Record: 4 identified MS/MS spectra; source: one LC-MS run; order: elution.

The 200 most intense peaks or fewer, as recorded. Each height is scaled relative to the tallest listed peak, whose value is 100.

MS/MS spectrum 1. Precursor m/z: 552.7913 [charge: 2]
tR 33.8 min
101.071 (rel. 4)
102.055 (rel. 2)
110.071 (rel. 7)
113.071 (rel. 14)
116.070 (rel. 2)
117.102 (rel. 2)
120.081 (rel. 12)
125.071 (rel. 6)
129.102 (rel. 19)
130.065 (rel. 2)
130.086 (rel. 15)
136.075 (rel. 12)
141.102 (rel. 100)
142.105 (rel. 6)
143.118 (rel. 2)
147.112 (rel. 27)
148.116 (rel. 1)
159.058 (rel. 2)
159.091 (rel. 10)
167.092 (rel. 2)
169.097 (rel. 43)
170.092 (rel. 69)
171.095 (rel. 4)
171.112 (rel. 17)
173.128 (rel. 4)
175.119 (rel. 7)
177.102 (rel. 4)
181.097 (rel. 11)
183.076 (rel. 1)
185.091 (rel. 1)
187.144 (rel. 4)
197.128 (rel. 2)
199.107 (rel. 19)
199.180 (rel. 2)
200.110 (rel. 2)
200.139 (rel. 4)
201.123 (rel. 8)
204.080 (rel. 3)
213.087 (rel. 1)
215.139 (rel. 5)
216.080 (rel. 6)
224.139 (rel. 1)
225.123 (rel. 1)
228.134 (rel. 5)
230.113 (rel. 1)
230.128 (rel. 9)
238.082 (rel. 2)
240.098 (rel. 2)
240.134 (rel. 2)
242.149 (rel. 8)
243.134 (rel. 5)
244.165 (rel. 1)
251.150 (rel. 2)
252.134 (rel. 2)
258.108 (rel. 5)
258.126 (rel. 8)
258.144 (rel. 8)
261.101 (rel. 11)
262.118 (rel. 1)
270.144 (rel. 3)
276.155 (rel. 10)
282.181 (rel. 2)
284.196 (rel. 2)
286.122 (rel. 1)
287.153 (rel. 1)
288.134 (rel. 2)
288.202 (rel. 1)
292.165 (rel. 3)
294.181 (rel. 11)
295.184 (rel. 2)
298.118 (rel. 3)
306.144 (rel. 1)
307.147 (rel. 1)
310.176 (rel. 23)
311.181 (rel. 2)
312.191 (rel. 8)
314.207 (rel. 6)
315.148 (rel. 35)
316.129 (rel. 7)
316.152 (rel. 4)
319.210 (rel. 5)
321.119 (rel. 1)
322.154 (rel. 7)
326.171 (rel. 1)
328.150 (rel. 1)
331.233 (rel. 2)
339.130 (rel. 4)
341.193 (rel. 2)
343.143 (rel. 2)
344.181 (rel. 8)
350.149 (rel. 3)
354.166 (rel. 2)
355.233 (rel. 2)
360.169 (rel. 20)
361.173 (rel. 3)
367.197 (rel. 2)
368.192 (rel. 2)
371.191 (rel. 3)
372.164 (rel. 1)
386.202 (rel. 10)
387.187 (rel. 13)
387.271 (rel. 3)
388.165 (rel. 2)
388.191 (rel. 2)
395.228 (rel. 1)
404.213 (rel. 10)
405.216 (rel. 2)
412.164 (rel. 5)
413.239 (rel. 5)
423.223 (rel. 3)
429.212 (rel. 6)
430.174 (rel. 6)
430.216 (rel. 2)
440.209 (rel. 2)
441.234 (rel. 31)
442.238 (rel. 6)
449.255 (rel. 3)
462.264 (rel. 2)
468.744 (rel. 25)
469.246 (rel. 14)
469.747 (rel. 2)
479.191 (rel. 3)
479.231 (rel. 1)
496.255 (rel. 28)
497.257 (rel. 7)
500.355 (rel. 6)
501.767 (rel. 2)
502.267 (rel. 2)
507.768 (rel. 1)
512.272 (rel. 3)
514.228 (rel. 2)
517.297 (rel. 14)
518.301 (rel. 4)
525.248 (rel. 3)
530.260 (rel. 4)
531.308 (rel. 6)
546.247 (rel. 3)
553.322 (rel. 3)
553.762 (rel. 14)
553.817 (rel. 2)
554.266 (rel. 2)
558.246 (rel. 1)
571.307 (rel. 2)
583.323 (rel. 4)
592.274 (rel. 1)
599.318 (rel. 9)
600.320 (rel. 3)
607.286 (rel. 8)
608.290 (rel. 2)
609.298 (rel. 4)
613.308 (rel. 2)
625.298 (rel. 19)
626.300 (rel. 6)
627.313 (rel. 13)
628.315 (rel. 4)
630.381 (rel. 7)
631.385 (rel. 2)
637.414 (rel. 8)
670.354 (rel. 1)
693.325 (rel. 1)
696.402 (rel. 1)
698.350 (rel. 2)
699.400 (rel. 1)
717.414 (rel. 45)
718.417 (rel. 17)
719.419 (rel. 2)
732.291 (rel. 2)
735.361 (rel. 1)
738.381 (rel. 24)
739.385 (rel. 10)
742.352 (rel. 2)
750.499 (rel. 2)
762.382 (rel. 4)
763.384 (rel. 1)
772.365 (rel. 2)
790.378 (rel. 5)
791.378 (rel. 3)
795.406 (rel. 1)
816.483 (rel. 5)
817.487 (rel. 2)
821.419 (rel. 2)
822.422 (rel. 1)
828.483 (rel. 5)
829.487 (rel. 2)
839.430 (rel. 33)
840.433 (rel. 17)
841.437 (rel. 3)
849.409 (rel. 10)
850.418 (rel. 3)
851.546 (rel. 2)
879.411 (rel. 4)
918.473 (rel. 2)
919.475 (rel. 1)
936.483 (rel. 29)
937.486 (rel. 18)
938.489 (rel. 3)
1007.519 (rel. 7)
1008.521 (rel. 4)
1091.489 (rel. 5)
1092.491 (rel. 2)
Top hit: PAPTIEWYK
Match confidence: 99%
Chemical formula: C54H77N11O14 | Calculated monoisotopic mass: 1103.5651 Da | Intensity explained: 46% | Bonds covered: 8 of 8
Assigned peaks: y_1+ at 147.112; y_2+ at 310.176; y_3+ at 496.255; y_4+ at 625.298; y_5+ at 738.381; y_6+ at 839.430; y_7+ at 936.483; y_7++ at 468.744; y_8+ at 1007.519; b_2+ at 169.097; b_4+ at 367.197; b_7+ at 795.406; y_1-H2O+ at 129.102; y_1-NH3+ at 130.086; y_2-H2O+ at 292.165; y_3-NH3+ at 479.231; y_4-H2O+ at 607.286; y_6-H2O+ at 821.419; y_7-H2O+ at 918.473; a_2+ at 141.102; internal APT-H2O at 252.134; internal APT at 270.144; internal PTI-H2O at 294.181; internal PTI at 312.191; internal TIE-H2O at 326.171; internal TIE at 344.181; internal IEW at 429.212; internal PTIE at 441.234; internal EWY at 479.191; internal TIEW at 530.260; internal IEWY at 592.274; internal PTIEW at 627.313; internal PTIEWY at 790.378; imm. E at 102.055; imm. Y at 136.075; imm. W at 159.091; a_2+ isotope at 142.105; y_1+ isotope at 148.116; internal PTI-H2O isotope at 295.184; y_2+ isotope at 311.181; internal IEW isotope at 430.216; internal PTIE isotope at 442.238; y_7++ isotope at 469.246; y_7++ 2nd isotope at 469.747; y_3+ isotope at 497.257; y_4-H2O+ isotope at 608.290; y_4+ isotope at 626.300; internal PTIEW isotope at 628.315; y_5+ isotope at 739.385; internal PTIEWY isotope at 791.378; y_6-H2O+ isotope at 822.422; y_6+ isotope at 840.433; y_6+ 2nd isotope at 841.437; y_7-H2O+ isotope at 919.475; y_7+ isotope at 937.486; y_7+ 2nd isotope at 938.489; y_8+ isotope at 1008.521

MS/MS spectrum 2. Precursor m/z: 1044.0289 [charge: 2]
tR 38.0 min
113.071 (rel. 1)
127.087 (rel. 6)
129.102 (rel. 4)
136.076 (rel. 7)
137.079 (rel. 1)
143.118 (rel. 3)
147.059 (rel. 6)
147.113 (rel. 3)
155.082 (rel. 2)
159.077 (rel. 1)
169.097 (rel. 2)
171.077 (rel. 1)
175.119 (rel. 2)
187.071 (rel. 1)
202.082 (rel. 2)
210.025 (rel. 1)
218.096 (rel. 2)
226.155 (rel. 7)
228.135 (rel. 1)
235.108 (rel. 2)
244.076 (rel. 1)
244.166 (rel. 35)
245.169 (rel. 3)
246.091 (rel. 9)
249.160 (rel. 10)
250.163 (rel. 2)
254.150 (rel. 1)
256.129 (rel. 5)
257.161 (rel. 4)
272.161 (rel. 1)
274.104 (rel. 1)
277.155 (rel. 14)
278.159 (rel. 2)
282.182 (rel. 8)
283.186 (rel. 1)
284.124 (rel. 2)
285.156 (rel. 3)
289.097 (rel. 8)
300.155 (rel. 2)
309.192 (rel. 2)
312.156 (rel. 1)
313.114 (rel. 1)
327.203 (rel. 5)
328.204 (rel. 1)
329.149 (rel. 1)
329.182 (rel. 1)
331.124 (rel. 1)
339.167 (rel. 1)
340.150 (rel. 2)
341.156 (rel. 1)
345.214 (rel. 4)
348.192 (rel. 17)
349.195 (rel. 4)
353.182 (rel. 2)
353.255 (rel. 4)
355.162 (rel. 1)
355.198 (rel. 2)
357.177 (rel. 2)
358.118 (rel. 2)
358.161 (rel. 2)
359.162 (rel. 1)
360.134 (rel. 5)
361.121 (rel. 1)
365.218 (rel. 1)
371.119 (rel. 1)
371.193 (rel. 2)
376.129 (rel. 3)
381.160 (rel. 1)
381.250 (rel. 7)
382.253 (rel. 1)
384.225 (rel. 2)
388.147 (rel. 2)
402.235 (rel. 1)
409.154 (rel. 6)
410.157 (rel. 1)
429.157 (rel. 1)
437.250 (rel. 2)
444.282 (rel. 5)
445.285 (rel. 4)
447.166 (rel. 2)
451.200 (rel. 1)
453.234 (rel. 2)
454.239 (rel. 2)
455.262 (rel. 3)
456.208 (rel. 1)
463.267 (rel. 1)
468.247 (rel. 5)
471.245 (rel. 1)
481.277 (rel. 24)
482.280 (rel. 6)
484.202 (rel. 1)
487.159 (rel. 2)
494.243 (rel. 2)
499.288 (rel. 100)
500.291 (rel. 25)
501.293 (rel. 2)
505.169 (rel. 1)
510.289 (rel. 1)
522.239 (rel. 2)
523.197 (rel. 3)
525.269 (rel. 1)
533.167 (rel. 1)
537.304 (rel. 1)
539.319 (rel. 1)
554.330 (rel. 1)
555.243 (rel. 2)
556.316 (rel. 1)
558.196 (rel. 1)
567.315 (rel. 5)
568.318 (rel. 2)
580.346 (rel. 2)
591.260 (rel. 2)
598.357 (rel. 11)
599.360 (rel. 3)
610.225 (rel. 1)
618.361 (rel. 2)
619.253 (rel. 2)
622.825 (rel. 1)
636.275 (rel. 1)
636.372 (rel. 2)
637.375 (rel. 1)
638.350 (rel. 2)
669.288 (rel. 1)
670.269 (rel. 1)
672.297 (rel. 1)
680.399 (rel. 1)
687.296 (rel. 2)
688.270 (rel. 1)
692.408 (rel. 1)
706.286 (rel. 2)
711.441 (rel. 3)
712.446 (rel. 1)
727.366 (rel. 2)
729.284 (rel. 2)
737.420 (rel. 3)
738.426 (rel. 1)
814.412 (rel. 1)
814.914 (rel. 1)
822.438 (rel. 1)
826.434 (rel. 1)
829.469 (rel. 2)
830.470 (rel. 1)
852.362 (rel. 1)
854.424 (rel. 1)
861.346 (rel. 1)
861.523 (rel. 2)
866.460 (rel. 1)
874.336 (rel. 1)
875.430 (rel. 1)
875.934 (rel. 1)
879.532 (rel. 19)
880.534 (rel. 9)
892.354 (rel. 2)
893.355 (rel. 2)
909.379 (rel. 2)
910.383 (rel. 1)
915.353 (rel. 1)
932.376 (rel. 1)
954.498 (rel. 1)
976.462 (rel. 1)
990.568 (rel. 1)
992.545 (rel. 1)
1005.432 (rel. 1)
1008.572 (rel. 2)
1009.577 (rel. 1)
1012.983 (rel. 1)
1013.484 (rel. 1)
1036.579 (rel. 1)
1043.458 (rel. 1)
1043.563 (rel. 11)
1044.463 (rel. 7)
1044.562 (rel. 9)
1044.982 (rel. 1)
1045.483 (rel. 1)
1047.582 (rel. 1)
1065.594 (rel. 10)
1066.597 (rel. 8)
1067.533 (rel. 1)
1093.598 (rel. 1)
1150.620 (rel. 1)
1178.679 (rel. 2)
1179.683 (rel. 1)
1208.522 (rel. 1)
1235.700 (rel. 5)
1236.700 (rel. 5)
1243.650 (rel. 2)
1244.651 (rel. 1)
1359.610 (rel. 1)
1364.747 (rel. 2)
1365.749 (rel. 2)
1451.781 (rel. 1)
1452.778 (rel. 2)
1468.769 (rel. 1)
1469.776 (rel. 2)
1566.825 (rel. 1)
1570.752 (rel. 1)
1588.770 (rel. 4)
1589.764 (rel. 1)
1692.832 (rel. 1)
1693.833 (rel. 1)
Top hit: [+43.0058]-IYAMNSEGLGEPALVPGTPK
Match confidence: 99%
Chemical formula: C92H147N23O30S | Calculated monoisotopic mass: 2086.0405 Da | Intensity explained: 61% | Bonds covered: 15 of 19
Assigned peaks: y_1+ at 147.113; y_2+ at 244.166; y_3+ at 345.214; y_4+ at 402.235; y_5+ at 499.288; y_6+ at 598.357; y_7+ at 711.441; y_9+ at 879.532; y_10+ at 1008.572; y_11+ at 1065.594; y_12+ at 1178.679; y_13+ at 1235.700; y_14+ at 1364.747; y_15+ at 1451.781; b_4+ at 522.239; b_7+ at 852.362; b_8+ at 909.379; b_11+ at 1208.522; b_15+ at 1588.770; y_2-H2O+ at 226.155; y_3-H2O+ at 327.203; y_4-H2O+ at 384.225; y_5-H2O+ at 481.277; y_6-H2O+ at 580.346; y_9-H2O+ at 861.523; y_10-H2O+ at 990.568; y_11-H2O+ at 1047.582; b_5-NH3+ at 619.253; b_6-NH3+ at 706.286; b_8-NH3+ at 892.354; b_9-NH3+ at 1005.432; b_15-H2O+ at 1570.752; a_1+ at 129.102; a_4+ at 494.243; internal PG-CO at 127.087; internal PG at 155.082; internal GT at 159.077; internal PA at 169.097; internal EG at 187.071; internal NS at 202.082; internal MN-CO at 218.096; internal GLG at 228.135; internal YA at 235.108; internal MN at 246.091; internal VPG at 254.150; internal PGT at 256.129; internal SEG at 274.104; internal PAL at 282.182; internal GEP at 284.124; internal EGL at 300.155; internal NSE-H2O at 313.114; internal NSE at 331.124; internal PGTP at 353.182; internal GEPA at 355.162; internal VPGT at 355.198; internal EGLG at 357.177; internal PALV at 381.250; internal NSEG at 388.147; imm. Y at 136.076; imm. Y isotope at 137.079; y_2+ isotope at 245.169; internal PAL isotope at 283.186; y_3-H2O+ isotope at 328.204; internal PALV isotope at 382.253; y_5-H2O+ isotope at 482.280; y_5+ isotope at 500.291; y_5+ 2nd isotope at 501.293; y_6+ isotope at 599.360; y_7+ isotope at 712.446; y_9+ isotope at 880.534; b_8-NH3+ isotope at 893.355; b_8+ isotope at 910.383; y_10+ isotope at 1009.577; y_11+ isotope at 1066.597; y_12+ isotope at 1179.683; y_13+ isotope at 1236.700; y_14+ isotope at 1365.749; y_15+ isotope at 1452.778; b_15+ isotope at 1589.764

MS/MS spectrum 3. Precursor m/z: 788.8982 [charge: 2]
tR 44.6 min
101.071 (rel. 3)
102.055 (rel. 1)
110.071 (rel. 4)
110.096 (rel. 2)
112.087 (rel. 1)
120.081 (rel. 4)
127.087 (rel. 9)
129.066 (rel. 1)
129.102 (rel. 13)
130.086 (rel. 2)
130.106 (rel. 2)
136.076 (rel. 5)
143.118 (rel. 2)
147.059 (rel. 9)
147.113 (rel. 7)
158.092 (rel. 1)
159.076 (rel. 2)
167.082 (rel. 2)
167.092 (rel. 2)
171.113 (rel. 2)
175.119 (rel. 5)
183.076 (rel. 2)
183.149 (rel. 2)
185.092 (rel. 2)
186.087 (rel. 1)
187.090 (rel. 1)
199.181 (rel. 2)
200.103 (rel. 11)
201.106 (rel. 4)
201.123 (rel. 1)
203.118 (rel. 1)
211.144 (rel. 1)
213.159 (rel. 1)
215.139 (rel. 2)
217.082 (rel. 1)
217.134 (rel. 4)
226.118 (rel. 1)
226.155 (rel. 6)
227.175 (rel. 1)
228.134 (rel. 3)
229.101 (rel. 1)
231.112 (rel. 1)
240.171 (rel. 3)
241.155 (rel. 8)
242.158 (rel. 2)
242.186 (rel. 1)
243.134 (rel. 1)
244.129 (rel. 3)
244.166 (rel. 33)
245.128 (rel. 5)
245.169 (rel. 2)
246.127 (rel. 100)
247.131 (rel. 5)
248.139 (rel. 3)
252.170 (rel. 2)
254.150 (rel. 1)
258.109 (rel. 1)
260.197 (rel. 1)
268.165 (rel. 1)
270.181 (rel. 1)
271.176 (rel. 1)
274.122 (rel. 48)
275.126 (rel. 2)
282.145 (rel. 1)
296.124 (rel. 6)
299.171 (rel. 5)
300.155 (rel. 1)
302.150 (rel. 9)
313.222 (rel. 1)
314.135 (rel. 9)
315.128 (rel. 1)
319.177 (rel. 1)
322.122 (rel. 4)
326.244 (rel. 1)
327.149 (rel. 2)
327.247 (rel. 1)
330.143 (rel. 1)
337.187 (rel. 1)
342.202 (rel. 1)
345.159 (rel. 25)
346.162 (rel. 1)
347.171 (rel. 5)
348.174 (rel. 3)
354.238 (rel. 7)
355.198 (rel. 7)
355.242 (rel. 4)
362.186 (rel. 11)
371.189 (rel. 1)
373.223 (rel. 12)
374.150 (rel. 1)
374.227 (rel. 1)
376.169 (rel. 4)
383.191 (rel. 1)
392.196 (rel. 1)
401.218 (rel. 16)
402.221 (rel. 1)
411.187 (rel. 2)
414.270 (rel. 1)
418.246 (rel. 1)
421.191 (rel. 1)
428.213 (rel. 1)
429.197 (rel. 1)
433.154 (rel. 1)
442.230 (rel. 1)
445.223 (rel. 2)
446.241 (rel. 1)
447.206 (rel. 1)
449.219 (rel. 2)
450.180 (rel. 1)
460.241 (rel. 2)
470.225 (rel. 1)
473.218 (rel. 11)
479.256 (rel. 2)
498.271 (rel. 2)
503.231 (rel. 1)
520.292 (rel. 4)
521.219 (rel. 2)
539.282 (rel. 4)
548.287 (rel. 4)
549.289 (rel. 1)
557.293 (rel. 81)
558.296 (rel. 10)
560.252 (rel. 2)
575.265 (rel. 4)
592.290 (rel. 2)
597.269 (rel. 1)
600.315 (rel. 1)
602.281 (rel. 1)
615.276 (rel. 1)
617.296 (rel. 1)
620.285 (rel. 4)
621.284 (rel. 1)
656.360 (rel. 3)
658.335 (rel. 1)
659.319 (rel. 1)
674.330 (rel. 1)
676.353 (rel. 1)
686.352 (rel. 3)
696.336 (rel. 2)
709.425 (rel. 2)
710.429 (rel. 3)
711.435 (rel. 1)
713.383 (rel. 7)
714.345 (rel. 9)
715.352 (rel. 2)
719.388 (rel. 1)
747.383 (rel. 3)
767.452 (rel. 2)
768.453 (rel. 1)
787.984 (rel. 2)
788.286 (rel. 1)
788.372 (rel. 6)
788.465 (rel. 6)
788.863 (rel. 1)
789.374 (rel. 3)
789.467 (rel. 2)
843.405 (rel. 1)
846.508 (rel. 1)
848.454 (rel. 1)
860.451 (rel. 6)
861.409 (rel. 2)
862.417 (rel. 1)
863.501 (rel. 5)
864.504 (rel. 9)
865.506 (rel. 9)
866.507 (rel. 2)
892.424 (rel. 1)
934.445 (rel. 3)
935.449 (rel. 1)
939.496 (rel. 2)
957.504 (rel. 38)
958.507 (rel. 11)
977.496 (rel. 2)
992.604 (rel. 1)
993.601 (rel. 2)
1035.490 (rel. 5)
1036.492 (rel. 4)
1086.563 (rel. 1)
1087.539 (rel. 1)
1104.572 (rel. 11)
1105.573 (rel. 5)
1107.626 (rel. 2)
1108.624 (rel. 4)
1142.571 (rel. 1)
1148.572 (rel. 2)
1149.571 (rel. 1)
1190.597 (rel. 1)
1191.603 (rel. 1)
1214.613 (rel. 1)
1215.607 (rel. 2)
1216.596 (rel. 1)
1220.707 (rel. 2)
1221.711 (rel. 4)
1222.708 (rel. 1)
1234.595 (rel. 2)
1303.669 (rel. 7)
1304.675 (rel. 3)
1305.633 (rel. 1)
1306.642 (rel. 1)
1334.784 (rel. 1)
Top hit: [+43.0058]-MVAQFPFGVPSEPK
Match confidence: 99%
Chemical formula: C73H109N17O20S | Calculated monoisotopic mass: 1575.7756 Da | Intensity explained: 65% | Bonds covered: 11 of 13
Assigned peaks: y_1+ at 147.113; y_2+ at 244.166; y_4+ at 460.241; y_5+ at 557.293; y_6+ at 656.360; y_7+ at 713.383; y_8+ at 860.451; y_9+ at 957.504; y_9++ at 479.256; y_10+ at 1104.572; y_12+ at 1303.669; b_2+ at 274.122; b_3+ at 345.159; b_4+ at 473.218; b_5+ at 620.285; y_1-H2O+ at 129.102; y_1-NH3+ at 130.086; y_2-H2O+ at 226.155; y_3-H2O+ at 355.198; y_4-H2O+ at 442.230; y_5-H2O+ at 539.282; y_9-H2O+ at 939.496; y_10-H2O+ at 1086.563; y_10-NH3+ at 1087.539; y_11-H2O+ at 1214.613; y_11-NH3+ at 1215.607; b_3-H2O+ at 327.149; b_5-H2O+ at 602.281; a_1+ at 147.059; a_2+ at 246.127; a_4+ at 445.223; a_5+ at 592.290; internal VA-CO at 143.118; internal PS-H2O at 167.082; internal VA at 171.113; internal PS at 185.092; internal AQ at 200.103; internal SE at 217.082; internal FP-CO at 217.134; internal FP at 245.128; internal GVP at 254.150; internal PSE-H2O at 296.124; internal VAQ at 299.171; internal PFG at 302.150; internal PSE at 314.135; internal AQF at 347.171; internal FPF at 392.196; internal PFGV at 401.218; internal PSEP at 411.187; internal VAQF at 446.241; internal FPFG at 449.219; internal PFGVP at 498.271; imm. Q at 101.071; imm. E at 102.055; imm. F at 120.081; y_1-H2O+ isotope at 130.106; y_2+ isotope at 245.169; a_2+ isotope at 247.131; b_2+ isotope at 275.126; b_3+ isotope at 346.162; internal PFGV isotope at 402.221; y_5+ isotope at 558.296; b_5+ isotope at 621.284; y_9+ isotope at 958.507; y_10+ isotope at 1105.573; y_12+ isotope at 1304.675

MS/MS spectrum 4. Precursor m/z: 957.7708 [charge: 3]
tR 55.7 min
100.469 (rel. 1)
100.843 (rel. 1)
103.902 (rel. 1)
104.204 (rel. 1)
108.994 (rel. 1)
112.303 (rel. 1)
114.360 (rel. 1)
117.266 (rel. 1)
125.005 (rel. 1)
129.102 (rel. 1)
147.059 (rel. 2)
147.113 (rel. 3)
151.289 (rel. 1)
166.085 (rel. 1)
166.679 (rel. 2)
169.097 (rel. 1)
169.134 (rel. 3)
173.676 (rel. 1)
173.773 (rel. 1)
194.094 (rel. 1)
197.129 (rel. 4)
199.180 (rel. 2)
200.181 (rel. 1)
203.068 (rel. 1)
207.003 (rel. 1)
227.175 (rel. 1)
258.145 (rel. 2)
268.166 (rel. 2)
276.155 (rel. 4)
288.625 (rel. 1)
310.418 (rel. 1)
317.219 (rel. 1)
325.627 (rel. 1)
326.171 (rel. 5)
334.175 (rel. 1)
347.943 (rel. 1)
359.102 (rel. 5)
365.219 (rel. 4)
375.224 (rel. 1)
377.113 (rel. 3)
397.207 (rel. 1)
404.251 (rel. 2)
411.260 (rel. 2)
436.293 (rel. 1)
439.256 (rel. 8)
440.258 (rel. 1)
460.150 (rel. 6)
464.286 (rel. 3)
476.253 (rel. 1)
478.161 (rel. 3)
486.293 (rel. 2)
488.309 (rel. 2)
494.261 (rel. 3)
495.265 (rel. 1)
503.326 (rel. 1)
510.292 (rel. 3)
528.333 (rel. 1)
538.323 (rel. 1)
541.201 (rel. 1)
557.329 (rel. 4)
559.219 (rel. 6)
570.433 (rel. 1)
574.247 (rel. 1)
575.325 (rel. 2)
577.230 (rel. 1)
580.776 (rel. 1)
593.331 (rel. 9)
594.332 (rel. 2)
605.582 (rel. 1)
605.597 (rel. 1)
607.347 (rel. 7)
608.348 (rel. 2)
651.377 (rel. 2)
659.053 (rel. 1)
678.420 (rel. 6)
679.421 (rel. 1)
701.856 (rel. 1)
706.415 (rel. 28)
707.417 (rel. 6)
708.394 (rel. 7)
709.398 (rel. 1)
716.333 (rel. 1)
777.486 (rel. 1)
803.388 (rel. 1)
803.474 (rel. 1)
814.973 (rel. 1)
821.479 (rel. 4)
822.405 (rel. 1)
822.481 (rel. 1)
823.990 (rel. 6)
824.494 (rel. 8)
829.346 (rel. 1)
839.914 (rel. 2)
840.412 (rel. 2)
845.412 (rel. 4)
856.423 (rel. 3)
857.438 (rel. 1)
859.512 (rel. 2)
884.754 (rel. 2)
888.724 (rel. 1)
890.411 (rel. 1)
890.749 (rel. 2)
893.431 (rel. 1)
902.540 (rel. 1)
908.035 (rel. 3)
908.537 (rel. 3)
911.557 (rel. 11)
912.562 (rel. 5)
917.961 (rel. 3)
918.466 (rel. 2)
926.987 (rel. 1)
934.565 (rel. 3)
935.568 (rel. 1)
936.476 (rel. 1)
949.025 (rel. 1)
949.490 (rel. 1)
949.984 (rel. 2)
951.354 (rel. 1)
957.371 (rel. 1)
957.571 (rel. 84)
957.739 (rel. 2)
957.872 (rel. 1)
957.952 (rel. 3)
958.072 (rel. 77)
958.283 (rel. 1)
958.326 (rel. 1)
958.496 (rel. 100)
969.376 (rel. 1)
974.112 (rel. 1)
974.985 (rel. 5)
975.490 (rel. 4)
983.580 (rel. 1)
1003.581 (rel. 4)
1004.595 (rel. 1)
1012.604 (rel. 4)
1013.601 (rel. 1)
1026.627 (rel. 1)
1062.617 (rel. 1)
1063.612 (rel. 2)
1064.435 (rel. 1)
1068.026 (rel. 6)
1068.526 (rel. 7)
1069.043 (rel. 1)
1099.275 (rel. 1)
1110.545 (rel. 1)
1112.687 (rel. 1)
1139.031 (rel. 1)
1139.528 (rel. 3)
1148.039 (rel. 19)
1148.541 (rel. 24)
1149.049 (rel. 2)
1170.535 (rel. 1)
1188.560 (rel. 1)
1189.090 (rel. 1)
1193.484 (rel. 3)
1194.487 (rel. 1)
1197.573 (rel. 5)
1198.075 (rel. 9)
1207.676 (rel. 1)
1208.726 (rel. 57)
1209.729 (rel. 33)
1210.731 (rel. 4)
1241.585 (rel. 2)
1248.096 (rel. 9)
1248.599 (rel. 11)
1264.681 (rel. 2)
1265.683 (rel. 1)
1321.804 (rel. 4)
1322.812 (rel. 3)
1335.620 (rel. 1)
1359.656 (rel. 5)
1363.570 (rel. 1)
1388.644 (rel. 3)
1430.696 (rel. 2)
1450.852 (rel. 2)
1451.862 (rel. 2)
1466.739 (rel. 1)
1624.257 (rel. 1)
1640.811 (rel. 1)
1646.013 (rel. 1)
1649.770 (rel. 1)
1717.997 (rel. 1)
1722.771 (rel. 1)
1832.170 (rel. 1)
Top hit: [+43.0058]-DSMTVC[+57.0215]WNRPDSDGGSEIIGYIVEK
Match confidence: 99%
Chemical formula: C121H187N33O44S2 | Calculated monoisotopic mass: 2870.2851 Da | Intensity explained: 22% | Bonds covered: 18 of 24
Assigned peaks: y_1+ at 147.113; y_2+ at 276.155; y_3+ at 375.224; y_4+ at 488.309; y_5+ at 651.377; y_6+ at 708.394; y_7+ at 821.479; y_8+ at 934.565; y_9+ at 1063.612; y_12+ at 1264.681; y_14+ at 1466.739; y_16++ at 839.914; y_17++ at 917.961; y_18++ at 974.985; y_19++ at 1068.026; y_20++ at 1148.039; y_21++ at 1197.573; y_22++ at 1248.096; b_3+ at 377.113; b_4+ at 478.161; b_5+ at 577.230; b_9+ at 1193.484; b_17++ at 969.376; y_1-H2O+ at 129.102; y_2-H2O+ at 258.145; y_7-H2O+ at 803.474; y_20-H2O++ at 1139.031; y_20-NH3++ at 1139.528; y_21-H2O++ at 1188.560; b_3-H2O+ at 359.102; b_4-H2O+ at 460.150; b_5-H2O+ at 559.219; internal IGY at 334.175; y_6+ isotope at 709.398; y_7+ isotope at 822.481; y_16++ isotope at 840.412; y_17++ isotope at 918.466; y_8+ isotope at 935.568; y_18++ isotope at 975.490; y_19++ isotope at 1068.526; y_20++ isotope at 1148.541; y_20++ 2nd isotope at 1149.049; b_9+ isotope at 1194.487; y_21++ isotope at 1198.075; y_22++ isotope at 1248.599; y_12+ isotope at 1265.683

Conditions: In terms of species, the sample is from Homo sapiens. Proteins were digested with trypsin. Which fragmentation method? HCD.